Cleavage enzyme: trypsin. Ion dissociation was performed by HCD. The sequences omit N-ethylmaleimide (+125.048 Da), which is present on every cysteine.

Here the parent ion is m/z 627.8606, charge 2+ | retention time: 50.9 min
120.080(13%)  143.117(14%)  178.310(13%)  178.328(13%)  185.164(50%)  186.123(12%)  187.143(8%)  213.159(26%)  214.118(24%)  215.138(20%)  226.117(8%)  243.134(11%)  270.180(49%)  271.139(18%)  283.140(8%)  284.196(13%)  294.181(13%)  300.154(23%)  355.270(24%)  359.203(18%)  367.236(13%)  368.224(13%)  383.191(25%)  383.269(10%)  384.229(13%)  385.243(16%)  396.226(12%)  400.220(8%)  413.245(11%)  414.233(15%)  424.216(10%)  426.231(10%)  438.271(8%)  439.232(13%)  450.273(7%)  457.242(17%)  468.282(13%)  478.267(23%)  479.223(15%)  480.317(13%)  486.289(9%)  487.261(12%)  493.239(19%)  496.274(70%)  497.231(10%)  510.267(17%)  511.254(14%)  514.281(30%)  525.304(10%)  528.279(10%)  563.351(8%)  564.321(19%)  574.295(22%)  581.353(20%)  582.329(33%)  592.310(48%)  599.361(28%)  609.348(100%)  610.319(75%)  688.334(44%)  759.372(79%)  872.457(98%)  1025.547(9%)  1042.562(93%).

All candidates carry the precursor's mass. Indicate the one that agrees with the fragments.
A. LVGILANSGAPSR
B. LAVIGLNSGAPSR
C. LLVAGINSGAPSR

Result: A, LVGILANSGAPSR. Matches among the b and y ions: 9 for A, 5 for B and 4 for C.

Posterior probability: 0.99
Fragment assignments:
185.164: a2
213.159: b2
226.117: int. GAP
270.180: b3
284.196: int. GIL
359.203: y3
487.261: y5
574.295: y6
688.334: y7
759.372: y8
872.457: y9
1042.562: y11